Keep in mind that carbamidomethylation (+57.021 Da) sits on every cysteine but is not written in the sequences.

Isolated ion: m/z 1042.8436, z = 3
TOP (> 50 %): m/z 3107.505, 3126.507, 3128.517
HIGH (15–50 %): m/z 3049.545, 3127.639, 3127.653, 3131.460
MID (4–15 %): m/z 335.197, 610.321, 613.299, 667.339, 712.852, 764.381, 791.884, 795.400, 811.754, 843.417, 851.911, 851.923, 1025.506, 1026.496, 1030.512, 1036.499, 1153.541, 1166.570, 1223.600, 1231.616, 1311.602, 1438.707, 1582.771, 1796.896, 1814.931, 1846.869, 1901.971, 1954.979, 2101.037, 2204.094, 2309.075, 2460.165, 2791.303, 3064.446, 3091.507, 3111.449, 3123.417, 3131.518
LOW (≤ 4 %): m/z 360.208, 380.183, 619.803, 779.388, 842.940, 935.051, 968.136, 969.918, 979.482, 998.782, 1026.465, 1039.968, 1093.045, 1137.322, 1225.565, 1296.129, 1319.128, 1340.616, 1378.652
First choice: SSFN[Deamidated]VDLSKLTSGTYTLSAQTEQGFQSTK, leaning, 75%; alternatively SSFNVDLSKLTSGTYTLSAQTEQGFQSTK isolated at M+1, doubtful, 5%
Either deamidation, or the instrument picked a heavier isotope.
Precursor neutral mass: 3125.509 Da
Interpreted peaks (first sequence): 335.20 y3 +STK; 610.32 y5 +FQ; 667.34 y6 +G; 795.40 y7 +Q; 1025.51 y9 +TE; 1153.54 y10 +Q; 1311.60 y12 +SA; 712.85 y13²⁺ +L; 1846.87 y17; 1296.13 y24²⁺; 979.48 b9; 1438.71 b14; 851.91 b16²⁺ +YT; 1166.57 b22²⁺; 2460.17 b23 +Q; 1093.05 b21-H2O²⁺; 3126.51 parent

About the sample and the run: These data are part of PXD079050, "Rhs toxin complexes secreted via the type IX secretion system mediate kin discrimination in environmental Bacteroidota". Organism of origin: Chryseobacterium nematophagum. The protease here was trypsin. Which instrument? timsTOF HT.